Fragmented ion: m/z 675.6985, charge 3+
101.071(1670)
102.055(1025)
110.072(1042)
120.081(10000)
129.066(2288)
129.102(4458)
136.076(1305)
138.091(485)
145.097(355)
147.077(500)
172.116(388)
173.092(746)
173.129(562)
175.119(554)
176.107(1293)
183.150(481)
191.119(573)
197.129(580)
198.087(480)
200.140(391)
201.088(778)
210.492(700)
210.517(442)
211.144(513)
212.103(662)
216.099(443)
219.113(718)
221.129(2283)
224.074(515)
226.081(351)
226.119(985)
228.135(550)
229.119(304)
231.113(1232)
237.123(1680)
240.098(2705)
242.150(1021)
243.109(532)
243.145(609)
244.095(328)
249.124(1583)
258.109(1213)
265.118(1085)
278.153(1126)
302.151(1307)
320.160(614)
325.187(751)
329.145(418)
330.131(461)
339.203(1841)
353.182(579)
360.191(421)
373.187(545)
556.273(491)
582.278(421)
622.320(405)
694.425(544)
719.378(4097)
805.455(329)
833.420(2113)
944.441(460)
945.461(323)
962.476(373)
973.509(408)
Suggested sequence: EQLNKPLQIQNPSSGIMK [0.90]
Chemical formula: C87H149N25O28S
Calculated mass: 2024.0725 Da
Backbone bonds with an ion: 5 of 17
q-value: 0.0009
Protein: Protein DinB (dinB, Q02886)
Neutral mass: 2024.074 Da
Fragment ions:
278.153	y2
622.320	y6
719.378	y7
360.191	y7²⁺
833.420	y8
258.109	b2
129.102	y1-H2O
944.441	y9-NH3
240.098	b2-H2O
353.182	b3-H2O
805.455	b7-H2O
102.055	a1
302.151	int. GIM
329.145	int. PSSG
339.203	int. PLQ
101.071	Imm-Q

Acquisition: Origin (species): Bacillus subtilis subsp. subtilis str. 168. The sample: strain: 168. Enzyme: trypsin. Run on Q Exactive.